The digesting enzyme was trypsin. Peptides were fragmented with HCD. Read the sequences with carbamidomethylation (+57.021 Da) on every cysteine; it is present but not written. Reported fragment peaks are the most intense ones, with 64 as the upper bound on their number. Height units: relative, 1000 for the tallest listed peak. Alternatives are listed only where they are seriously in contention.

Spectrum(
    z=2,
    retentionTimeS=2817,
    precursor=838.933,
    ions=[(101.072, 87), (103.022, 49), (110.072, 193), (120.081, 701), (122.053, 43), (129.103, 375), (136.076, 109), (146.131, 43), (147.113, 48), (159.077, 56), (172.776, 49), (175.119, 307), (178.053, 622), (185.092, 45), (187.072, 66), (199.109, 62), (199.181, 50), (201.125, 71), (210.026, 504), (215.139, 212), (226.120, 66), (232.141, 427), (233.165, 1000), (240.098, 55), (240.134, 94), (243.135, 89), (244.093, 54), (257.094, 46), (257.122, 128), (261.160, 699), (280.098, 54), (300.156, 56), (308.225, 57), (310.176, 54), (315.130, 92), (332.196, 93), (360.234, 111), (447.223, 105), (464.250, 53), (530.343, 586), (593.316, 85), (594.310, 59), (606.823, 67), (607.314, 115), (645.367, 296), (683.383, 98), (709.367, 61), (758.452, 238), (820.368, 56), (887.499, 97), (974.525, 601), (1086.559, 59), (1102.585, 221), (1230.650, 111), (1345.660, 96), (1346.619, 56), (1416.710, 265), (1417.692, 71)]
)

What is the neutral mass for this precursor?
Neutral mass: 1675.851 Da; formula: (m/z − 1.00728) × 2.

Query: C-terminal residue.
Residue: arginine (R).

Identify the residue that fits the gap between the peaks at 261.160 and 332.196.
The two peaks differ by 71.036; this matches alanine (A), residue mass 71.037.

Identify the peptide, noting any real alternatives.
FLADQQSEIDGLKGR
Est. probability: 99%

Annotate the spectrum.
101.072 immonium Q, 120.081 immonium F, 159.077 AD-CO internal, 175.119 y1+, 187.072 AD internal, 215.139 EI-CO internal, 232.141 y2+, 233.165 a2+, 243.135 EI internal, 244.093 DQ internal, 257.122 QQ internal, 261.160 b2+, 300.156 LAD internal, 315.130 ADQ internal, 332.196 b3+, 360.234 y3+, 447.223 b4+, 530.343 y5+, 606.823 y11-H2O++, 607.314 y11-NH3++, 645.367 y6+, 758.452 y7+, 887.499 y8+, 974.525 y9+, 1102.585 y10+, 1230.650 y11+, 1345.660 y12+, 1416.710 y13+

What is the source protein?
Nucleoprotein TPR (TPR, P12270), residues 28 to 42.

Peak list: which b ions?
b2, b3 and b4.

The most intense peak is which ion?
At m/z 233.165 the ion is a2+, which denotes the first 2 residues (FL), charge 1+, minus CO.